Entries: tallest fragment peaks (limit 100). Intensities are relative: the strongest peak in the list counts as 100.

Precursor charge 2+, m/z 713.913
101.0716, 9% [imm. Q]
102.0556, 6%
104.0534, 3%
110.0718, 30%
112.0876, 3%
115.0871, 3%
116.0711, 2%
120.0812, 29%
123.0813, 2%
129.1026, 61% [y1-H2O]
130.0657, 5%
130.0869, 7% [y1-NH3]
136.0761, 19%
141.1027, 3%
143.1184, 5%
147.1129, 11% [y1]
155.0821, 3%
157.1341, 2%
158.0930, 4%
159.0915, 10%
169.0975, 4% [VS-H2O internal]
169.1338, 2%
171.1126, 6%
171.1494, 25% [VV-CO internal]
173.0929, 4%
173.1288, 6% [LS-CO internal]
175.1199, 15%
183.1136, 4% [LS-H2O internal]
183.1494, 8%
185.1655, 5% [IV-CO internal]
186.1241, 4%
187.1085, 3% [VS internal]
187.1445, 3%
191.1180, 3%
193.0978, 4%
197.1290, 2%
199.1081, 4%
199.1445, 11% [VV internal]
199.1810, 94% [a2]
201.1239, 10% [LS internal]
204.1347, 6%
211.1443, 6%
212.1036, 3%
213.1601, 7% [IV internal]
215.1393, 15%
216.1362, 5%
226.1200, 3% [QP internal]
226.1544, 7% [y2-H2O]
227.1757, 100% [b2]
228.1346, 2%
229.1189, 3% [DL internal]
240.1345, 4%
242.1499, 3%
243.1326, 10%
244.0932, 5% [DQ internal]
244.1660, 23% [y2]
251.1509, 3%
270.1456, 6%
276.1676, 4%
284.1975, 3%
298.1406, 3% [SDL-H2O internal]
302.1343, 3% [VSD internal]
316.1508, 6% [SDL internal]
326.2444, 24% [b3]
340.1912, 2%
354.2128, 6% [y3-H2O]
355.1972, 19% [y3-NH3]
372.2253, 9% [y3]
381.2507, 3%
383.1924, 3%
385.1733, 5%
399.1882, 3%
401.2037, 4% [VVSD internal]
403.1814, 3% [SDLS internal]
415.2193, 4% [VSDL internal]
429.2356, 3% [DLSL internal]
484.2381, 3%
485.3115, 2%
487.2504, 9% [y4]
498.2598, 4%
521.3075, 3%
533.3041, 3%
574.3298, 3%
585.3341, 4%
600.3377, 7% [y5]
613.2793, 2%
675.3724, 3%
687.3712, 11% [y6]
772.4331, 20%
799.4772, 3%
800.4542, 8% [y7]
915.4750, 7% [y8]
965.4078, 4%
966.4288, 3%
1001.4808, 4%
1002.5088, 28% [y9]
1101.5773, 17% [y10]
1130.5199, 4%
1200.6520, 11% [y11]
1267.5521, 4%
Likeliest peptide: LIVVSDLSLDQPK
Posterior probability: 99%
Theoretical neutral mass: 1425.8079 Da
Intensity explained: 63%
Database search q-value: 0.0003
From protein: Large ribosomal subunit protein uL4 (rplD, A0A0K2G9L7)
Residues: 123-135
Precursor neutral mass: 1425.811 Da
Stretches of unproven order: none

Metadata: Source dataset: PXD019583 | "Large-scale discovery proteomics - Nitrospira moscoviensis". The analysed material came from Nitrospira moscoviensis. Experimental condition: strain: M-1; genome: NZ_CP011801.1; material: cells; medium: NOB mineral salts medium with nitrite; setting: membrane bioreactor, steady state; extract: membrane protein fraction (DDM solubilised). enzyme=trypsin. These spectra were measured on Q Exactive.